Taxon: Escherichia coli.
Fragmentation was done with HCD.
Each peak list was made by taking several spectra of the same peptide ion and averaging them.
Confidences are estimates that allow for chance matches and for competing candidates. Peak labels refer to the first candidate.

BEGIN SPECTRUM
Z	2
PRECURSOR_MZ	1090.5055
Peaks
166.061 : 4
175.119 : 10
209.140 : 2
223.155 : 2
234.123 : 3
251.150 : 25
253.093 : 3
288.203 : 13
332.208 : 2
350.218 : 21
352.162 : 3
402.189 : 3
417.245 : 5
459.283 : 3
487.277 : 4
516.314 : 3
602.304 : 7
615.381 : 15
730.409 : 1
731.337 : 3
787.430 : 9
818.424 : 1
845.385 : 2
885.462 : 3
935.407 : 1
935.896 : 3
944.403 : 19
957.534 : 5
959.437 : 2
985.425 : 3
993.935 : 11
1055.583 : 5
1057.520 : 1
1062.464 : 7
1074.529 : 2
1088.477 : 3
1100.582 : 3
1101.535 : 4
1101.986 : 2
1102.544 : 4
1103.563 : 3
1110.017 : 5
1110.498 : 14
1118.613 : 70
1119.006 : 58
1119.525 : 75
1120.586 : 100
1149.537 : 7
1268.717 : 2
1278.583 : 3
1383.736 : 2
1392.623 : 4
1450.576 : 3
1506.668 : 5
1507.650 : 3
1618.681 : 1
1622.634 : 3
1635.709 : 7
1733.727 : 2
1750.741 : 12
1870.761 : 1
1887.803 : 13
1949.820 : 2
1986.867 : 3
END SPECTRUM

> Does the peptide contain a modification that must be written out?
Yep: dioxidation on C10.

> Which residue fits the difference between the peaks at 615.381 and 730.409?
Taking the difference yields 115.028, in agreement with aspartate (D), residue mass 115.027.

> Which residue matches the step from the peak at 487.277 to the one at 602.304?
Subtraction gives 115.027, which matches the residue mass of aspartate (D) (115.027).

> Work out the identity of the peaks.
y1 +R at 175.119, y2 +I at 288.203, y3 +E at 417.245, y4 +V at 516.314, y5 +V at 615.381, y6 +D at 730.409, y7 +G at 787.430, y9 +GI at 957.534, b2 +LH at 251.150, b3 +V at 350.218, b4 +H at 487.277, b5 +D at 602.304, b7 +EN at 845.385, b8 +N at 959.437, b9 +E at 1088.477, y10-18 at 1074.529, b3-18 at 332.208, a2 at 223.155, a4 at 459.283, internal VHD at 352.162

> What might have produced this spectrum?
LHVHDENNEC[+31.9898]GIGDVVEIR [near certain, 99%]

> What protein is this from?
Small ribosomal subunit protein uS17 (rpsQ, P0AG63), residues 44 to 62.

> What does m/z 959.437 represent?
Ion b8 is the peak at m/z 959.437: the first 8 residues (LHVHDENN), charge 1+.

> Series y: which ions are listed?
y1, y2, y3, y4, y5, y6, y7 and y9.